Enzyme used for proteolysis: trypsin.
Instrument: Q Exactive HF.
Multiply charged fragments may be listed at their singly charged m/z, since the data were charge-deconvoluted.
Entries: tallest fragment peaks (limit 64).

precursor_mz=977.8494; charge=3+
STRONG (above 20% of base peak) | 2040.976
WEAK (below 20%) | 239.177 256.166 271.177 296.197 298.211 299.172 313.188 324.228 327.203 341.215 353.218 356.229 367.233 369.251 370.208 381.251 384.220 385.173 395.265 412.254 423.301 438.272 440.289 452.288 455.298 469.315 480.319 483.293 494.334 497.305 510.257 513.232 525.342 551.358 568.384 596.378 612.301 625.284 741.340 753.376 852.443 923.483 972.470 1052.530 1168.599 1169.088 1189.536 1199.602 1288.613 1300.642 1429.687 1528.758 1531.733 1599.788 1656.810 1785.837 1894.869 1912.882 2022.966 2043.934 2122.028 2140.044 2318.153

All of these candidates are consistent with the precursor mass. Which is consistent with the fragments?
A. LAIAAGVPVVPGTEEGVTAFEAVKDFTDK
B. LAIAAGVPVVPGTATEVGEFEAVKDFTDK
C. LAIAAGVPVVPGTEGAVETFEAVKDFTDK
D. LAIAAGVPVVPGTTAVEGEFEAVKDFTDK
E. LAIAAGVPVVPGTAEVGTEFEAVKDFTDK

The answer is LAIAAGVPVVPGTEGAVETFEAVKDFTDK, option C.

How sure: 0.99
Assigned peaks: 256.166 -> int AIA, 296.197 -> int VPV, 298.211 -> b3, 299.172 -> int AAGV, 313.188 -> int IAAG, 327.203 -> int AIAA, 353.218 -> int GVPV, 369.251 -> b4, 385.173 -> int PGTE, 395.265 -> int VPVV, 440.289 -> b5, 469.315 -> a6, 497.305 -> b6, 510.257 -> y4, 513.232 -> int PGTEGA, 568.384 -> a7, 596.378 -> b7, 625.284 -> y5, 753.376 -> y6, 852.443 -> y7, 923.483 -> y8, 972.470 -> y18^2+, 1052.530 -> y9, 1168.599 -> y22^2+, 1199.602 -> y10, 1300.642 -> y11, 1429.687 -> y12, 1528.758 -> y13, 1599.788 -> y14, 1656.810 -> y15, 1785.837 -> y16, 2022.966 -> y19-H2O, 2040.976 -> y19, 2122.028 -> y20-H2O, 2140.044 -> y20, 2318.153 -> y22-H2O